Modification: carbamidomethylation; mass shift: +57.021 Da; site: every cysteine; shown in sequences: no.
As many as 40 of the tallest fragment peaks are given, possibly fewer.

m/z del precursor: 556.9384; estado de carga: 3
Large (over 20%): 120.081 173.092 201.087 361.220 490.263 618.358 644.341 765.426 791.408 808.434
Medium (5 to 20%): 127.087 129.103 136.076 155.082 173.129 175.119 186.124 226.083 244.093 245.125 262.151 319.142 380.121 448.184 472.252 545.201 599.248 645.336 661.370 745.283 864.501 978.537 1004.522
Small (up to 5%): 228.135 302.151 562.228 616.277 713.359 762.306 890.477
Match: [+43.0058]-AEFGNENVFKEVSR, probability 85%
PTMs: carbamylation on the N-terminus | Chemical formula: C72H109N21O25 | Precursor mass error: +1.8 ppm | Intensity explained: 52% | Source protein: Uncharacterized protein (DPMN_108715, A0A9D4K9F4) | Taxon: Dreissena polymorpha | Neutral mass: 1667.793 Da | Order not fixed by the main ion series: A1-E2, F3-G4
Explained peaks:
  120.081 imm. F
  175.119 y1
  226.083 b2-H2O
  244.093 b2
  245.125 y2-NH3
  262.151 y2
  319.142 FGN internal
  361.220 y3
  448.184 b4
  472.252 y4-H2O
  490.263 y4
  545.201 b5-NH3
  562.228 b5
  618.358 y5
  713.359 y12²⁺
  765.426 y6
  864.501 y7
  978.537 y8

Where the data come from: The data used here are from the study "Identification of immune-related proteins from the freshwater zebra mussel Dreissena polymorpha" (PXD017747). The sample was sourced from Dreissena polymorpha. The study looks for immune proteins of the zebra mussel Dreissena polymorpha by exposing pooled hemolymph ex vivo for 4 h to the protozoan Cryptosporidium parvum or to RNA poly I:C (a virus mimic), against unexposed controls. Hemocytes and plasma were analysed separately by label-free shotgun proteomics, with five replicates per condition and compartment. The sample was digested using trypsin. Data acquired on Q Exactive HF.